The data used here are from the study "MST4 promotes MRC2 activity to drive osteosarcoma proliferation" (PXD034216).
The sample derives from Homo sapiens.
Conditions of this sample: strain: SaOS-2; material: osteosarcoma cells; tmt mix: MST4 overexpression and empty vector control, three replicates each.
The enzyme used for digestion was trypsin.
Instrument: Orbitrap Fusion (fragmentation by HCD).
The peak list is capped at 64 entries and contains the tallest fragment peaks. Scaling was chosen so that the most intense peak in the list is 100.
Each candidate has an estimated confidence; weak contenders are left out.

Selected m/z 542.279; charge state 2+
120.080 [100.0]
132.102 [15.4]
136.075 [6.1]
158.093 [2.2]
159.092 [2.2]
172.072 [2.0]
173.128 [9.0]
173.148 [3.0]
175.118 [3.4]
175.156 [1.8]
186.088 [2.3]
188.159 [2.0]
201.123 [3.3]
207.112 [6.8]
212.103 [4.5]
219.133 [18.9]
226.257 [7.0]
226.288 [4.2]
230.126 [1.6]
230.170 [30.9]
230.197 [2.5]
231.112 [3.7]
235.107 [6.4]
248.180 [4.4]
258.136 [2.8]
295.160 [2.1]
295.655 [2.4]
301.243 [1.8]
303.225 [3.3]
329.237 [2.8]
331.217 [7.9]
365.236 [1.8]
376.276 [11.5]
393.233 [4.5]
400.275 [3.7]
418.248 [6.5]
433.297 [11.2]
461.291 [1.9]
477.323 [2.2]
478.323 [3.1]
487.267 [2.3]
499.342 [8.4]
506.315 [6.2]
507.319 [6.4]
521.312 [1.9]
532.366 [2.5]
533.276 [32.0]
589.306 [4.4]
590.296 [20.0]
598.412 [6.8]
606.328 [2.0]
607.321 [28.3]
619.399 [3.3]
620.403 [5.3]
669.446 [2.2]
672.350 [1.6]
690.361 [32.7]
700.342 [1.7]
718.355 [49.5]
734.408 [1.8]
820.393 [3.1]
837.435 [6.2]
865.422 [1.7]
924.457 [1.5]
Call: (tmt)-TSDGQFSL (confidence 0.99)
Calculated mass: 1082.5447 Da; Intensity explained: 63%; From protein: Zinc finger protein 740 (ZNF740, Q8NDX6); Protein positions: 186-193; Species: Homo sapiens; Precursor neutral mass: 1082.543 Da; Order not shown by the fragments: none
Fragment annotation:
120.080  immonium F
132.102  y1
158.093  internal-GQ-CO
186.088  internal-GQ
201.123  y2-H2O
207.112  internal-FS-CO
219.133  y2
230.170  intact tag
235.107  internal-FS
303.225  a1
331.217  b1
418.248  b2
533.276  b3
590.296  b4
690.361  a5
700.342  b5-H2O
718.355  b5
865.422  b6